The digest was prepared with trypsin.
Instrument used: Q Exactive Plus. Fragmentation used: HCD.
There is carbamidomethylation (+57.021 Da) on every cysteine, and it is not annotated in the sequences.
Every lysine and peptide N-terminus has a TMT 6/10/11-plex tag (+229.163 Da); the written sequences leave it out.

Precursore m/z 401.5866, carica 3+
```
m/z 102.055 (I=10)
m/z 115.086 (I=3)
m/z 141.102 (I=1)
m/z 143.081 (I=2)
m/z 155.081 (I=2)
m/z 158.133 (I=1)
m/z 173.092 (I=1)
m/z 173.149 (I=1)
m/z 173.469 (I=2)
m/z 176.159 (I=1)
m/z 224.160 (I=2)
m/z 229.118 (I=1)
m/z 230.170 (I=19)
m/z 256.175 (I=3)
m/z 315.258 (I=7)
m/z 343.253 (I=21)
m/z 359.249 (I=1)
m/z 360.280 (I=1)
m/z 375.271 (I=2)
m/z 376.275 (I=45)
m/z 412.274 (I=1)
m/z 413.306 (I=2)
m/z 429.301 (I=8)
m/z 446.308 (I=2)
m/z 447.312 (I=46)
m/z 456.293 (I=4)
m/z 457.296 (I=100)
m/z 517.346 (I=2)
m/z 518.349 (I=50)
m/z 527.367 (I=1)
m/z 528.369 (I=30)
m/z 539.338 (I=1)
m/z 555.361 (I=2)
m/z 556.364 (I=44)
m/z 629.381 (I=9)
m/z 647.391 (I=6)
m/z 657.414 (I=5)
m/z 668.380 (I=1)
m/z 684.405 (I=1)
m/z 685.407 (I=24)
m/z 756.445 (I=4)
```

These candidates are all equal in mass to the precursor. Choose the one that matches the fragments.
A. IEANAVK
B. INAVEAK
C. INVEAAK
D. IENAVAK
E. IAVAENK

(C)
The b and y ion matches total 2 for A, 6 for B, 10 for C, 5 for D and 2 for E.

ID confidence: confident, 99%
Labelled peaks:
  376.275 y1
  447.312 y2
  224.160 y2(2+)
  518.349 y3
  647.391 y4
  343.253 b1
  457.296 b2
  556.364 b3
  685.407 b4
  756.445 b5
  359.249 y1-NH3
  629.381 y4-H2O
  539.338 b3-NH3
  668.380 b4-NH3
  315.258 a1
  429.301 a2
  528.369 a3
  657.414 a4
  115.086 int. AA-CO
  143.081 int. AA
  229.118 int. VE
  102.055 imm. E
  230.170 whole tag